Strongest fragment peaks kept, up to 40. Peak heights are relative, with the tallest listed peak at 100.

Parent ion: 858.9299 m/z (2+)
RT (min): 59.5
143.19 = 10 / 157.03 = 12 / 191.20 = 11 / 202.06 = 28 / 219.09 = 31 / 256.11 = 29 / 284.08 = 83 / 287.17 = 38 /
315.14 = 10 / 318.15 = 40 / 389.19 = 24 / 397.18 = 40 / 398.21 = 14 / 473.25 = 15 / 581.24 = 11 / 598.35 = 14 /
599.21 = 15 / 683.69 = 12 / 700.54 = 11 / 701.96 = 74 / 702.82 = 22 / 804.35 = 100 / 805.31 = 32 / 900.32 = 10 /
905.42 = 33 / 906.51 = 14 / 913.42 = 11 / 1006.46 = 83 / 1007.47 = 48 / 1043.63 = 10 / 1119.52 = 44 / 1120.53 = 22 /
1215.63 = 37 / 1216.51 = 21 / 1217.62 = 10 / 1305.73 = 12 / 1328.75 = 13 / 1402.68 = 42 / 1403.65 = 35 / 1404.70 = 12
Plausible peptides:
* SGGIPWITTPSSSNGQK, probability 90%
Modified residues: none
Theoretical neutral mass: 1715.8479 Da
Precursor error: -1.5 ppm
Cleavages seen: 7 of 16
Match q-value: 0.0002
Protein match: Rho GTPase-activating protein 42 (Arhgap42, B2RQE8)
Protein's organism: Mus musculus
Precursor neutral mass: 1715.845 Da
Peak annotations:
202.06,b3
287.17,a4
315.14,b4
581.24,b6-17
598.35,b6
701.96,y13^2+
804.35,y8
805.31,y8 iso1
905.42,y9
906.51,y9 iso1
913.42,b9
1006.46,y10
1007.47,y10 iso1
1119.52,y11
1120.53,y11 iso1
1305.73,y12
1402.68,y13
1403.65,y13 iso1

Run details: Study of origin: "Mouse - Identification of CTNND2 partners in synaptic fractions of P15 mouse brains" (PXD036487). The origin of the sample is Mus musculus. The study seeks binding partners of the synaptic protein CTNND2 (delta-catenin) in developing synapses. Synaptic membrane fractions from postnatal day 15 mouse brains were immunoprecipitated with an anti-CTNND2 antibody or control rabbit IgG, and the bound proteins were identified by LC-MS/MS. Digestion of the proteins employed trypsin. Instrument used: Orbitrap Fusion. Fragmentation used: HCD. Fragment masses are of low resolution, good to about 0.5 m/z.